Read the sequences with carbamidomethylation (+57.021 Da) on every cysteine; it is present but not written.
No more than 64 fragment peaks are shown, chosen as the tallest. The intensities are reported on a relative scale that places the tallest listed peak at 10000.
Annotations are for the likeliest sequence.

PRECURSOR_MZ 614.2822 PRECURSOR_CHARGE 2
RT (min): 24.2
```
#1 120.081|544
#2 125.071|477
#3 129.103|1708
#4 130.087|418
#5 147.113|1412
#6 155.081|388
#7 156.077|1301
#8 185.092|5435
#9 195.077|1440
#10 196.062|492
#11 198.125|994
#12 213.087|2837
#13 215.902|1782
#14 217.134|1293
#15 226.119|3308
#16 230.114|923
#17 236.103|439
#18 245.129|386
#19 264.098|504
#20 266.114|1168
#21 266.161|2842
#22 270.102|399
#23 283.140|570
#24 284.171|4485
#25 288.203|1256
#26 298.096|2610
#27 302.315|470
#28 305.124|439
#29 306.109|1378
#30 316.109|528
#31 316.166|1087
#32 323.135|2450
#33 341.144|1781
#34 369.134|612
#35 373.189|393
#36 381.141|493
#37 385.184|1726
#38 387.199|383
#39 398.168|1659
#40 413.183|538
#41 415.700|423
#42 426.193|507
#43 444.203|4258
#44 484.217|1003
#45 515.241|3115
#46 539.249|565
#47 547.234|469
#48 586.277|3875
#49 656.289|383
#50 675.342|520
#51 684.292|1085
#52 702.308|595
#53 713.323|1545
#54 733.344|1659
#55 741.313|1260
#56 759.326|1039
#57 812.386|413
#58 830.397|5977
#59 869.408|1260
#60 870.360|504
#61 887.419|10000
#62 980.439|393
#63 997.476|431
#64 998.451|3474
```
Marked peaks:
147.113 → y1 +K
284.171 → y2 +H
444.203 → y3 +C
515.241 → y4 +A
586.277 → y5 +A
733.344 → y6 +F
830.397 → y7 +P
415.700 → y7 2+
887.419 → y8 +G
213.087 → b2 +DP
341.144 → b3 +Q
398.168 → b4 +G
713.323 → b7 +PFA
129.103 → y1-H2O
130.087 → y1-NH3
266.161 → y2-H2O
426.193 → y3-H2O
998.451 → y9-NH3
195.077 → b2-H2O
323.135 → b3-H2O
381.141 → b4-NH3
185.092 → a2
155.081 → internal-GP
198.125 → internal-PQ-CO
217.134 → internal-PF-CO
226.119 → internal-PQ
245.129 → internal-PF
270.102 → internal-CH-CO
283.140 → internal-PQG
298.096 → internal-CH
316.166 → internal-PFA
369.134 → internal-ACH
373.189 → internal-GPFA
547.234 → internal-PFAAC
684.292 → internal-PFAACH
120.081 → F immonium
Assignment: DPQGPFAACHK
How sure: 99%
Close rivals: nothing close
Molecular formula: C53H78N16O16S
Calculated mass: 1226.5502 Da
Share of listed intensity explained: 77%
Bonds covered: 9 of 10
Protein's organism: Mus musculus
Precursor neutral mass: 1226.550 Da
Residues whose order the peaks leave open: D1-P2

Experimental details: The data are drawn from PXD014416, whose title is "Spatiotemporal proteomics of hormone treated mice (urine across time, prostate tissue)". The biological source of the sample is Mus musculus. Recorded for this sample: material: prostate; treatment: untreated; time: 8 weeks. The digestion used trypsin. Run on Q Exactive, fragmented with HCD.